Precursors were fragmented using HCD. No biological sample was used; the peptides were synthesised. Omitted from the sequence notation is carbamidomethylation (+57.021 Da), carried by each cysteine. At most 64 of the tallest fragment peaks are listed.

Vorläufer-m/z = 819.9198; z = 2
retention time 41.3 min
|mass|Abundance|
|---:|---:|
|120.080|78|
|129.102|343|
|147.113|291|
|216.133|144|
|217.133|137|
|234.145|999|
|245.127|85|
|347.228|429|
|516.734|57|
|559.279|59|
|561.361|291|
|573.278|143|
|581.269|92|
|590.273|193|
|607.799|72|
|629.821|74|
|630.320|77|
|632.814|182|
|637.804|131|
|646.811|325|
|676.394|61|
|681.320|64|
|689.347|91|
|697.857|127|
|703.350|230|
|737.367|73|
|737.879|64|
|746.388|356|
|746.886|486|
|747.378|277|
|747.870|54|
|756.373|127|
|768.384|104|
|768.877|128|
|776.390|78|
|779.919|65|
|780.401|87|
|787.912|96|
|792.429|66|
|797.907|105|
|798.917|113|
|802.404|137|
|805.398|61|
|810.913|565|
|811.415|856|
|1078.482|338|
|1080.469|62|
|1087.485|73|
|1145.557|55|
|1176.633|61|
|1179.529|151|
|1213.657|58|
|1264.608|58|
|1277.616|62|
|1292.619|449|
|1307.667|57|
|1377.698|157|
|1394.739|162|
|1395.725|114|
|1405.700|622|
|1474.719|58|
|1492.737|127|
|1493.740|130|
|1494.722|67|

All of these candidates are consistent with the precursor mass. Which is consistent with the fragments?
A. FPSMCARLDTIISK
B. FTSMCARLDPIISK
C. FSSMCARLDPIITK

Option: A; peptide: FPSMCARLDTIISK. Matched fragment ions of the b and y series: 19 for A, 11 for B and 3 for C.

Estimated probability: 99%
Fragment ions: 234.145 [y2]; 811.415 [precursor-NH3²⁺]; 1405.700 [b12]; 810.913 [precursor-H2O²⁺]; 746.886 [y13²⁺ 13C]; 1292.619 [b11]; 347.228 [y3]; 746.388 [y13²⁺]; 129.102 [y1-H2O]; 1078.482 [b9]; 646.811 [b11²⁺]; 561.361 [y5]; 147.113 [y1]; 703.350 [b12²⁺]; 590.273 [b10²⁺]; 1394.739 [y12]; 1377.698 [y12-NH3]; 1179.529 [b10]; 216.133 [y2-H2O]; 217.133 [a2]; 637.804 [b11-H2O²⁺]; 1493.740 [b13 13C]; 697.857 [y12²⁺]; 1492.737 [b13]; 581.269 [b10-H2O²⁺]; 689.347 [y12-NH3²⁺]; 245.127 [b2]; 120.080 [Imm-F]; 737.879 [y13-NH3²⁺]; 676.394 [y6]; 1176.633 [y10]; 1474.719 [b13-H2O]; 1307.667 [y11]